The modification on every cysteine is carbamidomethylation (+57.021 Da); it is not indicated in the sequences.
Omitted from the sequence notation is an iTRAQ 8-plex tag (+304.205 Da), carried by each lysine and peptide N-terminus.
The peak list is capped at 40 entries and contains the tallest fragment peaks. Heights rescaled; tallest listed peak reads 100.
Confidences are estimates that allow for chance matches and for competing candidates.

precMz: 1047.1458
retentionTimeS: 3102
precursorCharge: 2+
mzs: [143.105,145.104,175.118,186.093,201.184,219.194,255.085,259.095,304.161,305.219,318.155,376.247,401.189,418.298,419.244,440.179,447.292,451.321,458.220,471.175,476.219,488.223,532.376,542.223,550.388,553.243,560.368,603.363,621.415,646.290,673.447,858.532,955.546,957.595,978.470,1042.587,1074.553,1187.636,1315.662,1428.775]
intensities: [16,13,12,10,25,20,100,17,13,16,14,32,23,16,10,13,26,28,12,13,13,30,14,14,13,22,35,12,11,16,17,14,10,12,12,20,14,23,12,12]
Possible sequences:
1. AAILQGVTEVADAVK [99%]
PTMs: only the fixed ones
Elemental formula: C79[13C]14H161N23[15N]2O28
Mass error: +19.9 ppm
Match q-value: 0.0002
Order not fixed by the main ion series: Q5-G6, T8-D12
What each peak is:
560.368: b3
376.247: b1
451.321: y1
447.292: b2
673.447: b4
858.532: b6
532.376: a3
550.388: y2
957.595: b7
621.415: y3

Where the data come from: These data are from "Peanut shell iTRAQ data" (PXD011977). The analysed material came from Arachis hypogaea. The sample: run type: fraction series; material: shell; extract: high-pH reversed-phase peptide fraction; itraq channels: mixed treatment conditions. The proteins had been digested by trypsin. The instrument was TripleTOF 5600.